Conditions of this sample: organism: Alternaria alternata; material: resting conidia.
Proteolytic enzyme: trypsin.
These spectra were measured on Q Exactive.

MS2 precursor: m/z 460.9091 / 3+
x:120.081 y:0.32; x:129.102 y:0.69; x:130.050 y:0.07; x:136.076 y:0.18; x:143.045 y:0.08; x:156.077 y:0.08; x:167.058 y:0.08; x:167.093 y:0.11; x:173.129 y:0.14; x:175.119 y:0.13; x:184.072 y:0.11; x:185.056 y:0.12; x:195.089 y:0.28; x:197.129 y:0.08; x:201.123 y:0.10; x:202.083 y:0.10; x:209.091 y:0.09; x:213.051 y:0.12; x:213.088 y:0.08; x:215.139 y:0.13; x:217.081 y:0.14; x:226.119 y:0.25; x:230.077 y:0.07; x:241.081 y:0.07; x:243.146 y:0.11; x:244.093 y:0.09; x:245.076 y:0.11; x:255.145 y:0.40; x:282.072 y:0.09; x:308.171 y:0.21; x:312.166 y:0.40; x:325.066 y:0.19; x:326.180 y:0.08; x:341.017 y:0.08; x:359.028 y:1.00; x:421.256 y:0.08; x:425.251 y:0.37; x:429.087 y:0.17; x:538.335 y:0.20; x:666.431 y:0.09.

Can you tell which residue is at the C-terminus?
The residue is valine (V).

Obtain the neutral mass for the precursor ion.
1379.705 Da, obtained as 3 × (m/z − 1.00728).

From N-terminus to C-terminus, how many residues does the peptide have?
Peptide length = 12 residues.

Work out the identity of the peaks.
255.15 y2 +HV
312.17 y3 +G
425.25 y4 +L
538.34 y5 +L
666.43 y6 +K
230.08 b2 +ND
213.05 b2-NH3
202.08 a2
308.17 internal-LGH
421.26 internal-LLGH

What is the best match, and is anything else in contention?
{"NDEELNKLLGHV": 0.99}

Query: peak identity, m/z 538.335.
Ion y5 is the peak at m/z 538.335: the last 5 residues (LLGHV), charge 1+.

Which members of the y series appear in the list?
y2, y3, y4, y5 and y6.

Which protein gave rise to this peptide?
Histone H2A (hta1, Q4WWC6, Aspergillus fumigatus), residues 91 to 102; the same sequence is also encoded elsewhere (other genes: 3).

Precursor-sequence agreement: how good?
Since the calculated m/z is 460.9088, the error works out to +0.7 ppm.